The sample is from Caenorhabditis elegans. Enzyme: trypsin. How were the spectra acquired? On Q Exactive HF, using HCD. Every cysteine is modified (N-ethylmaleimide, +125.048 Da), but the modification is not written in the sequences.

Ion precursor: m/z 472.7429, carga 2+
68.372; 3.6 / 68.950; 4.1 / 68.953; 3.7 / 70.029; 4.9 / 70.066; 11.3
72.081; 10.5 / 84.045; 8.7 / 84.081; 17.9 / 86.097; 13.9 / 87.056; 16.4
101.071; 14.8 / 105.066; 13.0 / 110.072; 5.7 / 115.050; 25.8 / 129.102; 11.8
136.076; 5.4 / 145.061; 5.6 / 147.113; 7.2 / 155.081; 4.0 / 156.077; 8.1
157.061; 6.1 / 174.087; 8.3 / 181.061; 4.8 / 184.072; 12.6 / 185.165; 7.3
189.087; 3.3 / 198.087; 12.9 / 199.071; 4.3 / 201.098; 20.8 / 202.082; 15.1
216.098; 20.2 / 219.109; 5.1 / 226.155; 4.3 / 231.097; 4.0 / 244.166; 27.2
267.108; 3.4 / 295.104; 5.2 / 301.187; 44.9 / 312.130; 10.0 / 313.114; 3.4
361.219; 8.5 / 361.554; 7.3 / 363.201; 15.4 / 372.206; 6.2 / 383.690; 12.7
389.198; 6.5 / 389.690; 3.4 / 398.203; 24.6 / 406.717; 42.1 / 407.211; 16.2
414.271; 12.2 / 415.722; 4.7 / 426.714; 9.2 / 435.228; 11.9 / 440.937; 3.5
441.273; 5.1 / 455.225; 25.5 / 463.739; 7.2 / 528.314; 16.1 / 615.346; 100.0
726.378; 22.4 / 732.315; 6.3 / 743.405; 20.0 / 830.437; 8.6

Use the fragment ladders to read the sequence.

The 2+ precursor ion, m/z 472.7429, has neutral mass 943.471 Da.

y series from the C-terminal end, starting value H2O + H+ (19.018):
y1 147.113: +128.095 = K
y2 244.166: +97.053 = P
y3 301.187: +57.021 = G
y4 414.271: +113.084 = L/I
y5 528.314: +114.043 = N
y6 615.346: +87.032 = S
y7 743.405: +128.059 = Q
y8 830.437: +87.032 = S
How far from the last y ion to MH+? 114.04 = perhaps N, or G + G

b series read N-terminus first; origin at a proton (1.007):
b? 115.050: +114.043 = perhaps N, or G + G
b? 202.082: +87.032 = S

Partial sequence: [114.043]SQSNLGPK. I and L are not distinguished.

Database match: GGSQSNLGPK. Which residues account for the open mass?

114.043 Da is GG, whose residues add up to 114.043.
Calculated mass 943.472 Da; observed 943.471 Da.

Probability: 99%
Assignments:
P immonium	70.066
Q-NH3 immonium	84.045
K-NH3 immonium	84.081
L/I immonium	86.097
a2+	87.056
Q immonium	101.071
b2+	115.050
y1-H2O+	129.102
int(GS)	145.061
y1+	147.113
int(GP)	155.081
a3+	174.087
b3-H2O+	184.072
int(SQ-H2O)	198.087
b3+	202.082
int(SQ)	216.098
y2-H2O+	226.155
y2+	244.166
y3+	301.187
b4-H2O+	312.130
b4-NH3+	313.114
y7-H2O++	363.201
y7++	372.206
y8-H2O++	406.717
y8-NH3++	407.211
y4+	414.271
y8++	415.722
y9-H2O++	435.228
precursor-H2O++	463.739
y5+	528.314
y6+	615.346
y7-NH3+	726.378
y7+	743.405
y8+	830.437